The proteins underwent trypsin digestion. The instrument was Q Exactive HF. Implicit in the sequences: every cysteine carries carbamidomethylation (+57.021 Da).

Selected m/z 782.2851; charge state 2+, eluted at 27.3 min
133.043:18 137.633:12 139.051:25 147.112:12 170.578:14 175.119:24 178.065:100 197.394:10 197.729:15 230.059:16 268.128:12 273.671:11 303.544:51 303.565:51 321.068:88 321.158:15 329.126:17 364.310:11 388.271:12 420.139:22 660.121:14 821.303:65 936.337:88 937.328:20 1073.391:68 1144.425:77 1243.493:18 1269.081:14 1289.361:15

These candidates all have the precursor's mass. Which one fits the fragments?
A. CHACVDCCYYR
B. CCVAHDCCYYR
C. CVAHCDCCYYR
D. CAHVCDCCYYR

B

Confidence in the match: almost certain
Labelled peaks: 175.119 -> y_1 | 821.303 -> y_5 | 936.337 -> y_6 | 1073.391 -> y_7 | 1144.425 -> y_8 | 1243.493 -> y_9 | 321.068 -> b_2 | 420.139 -> b_3 | 321.158 -> y_2-NH3 | 133.043 -> a_1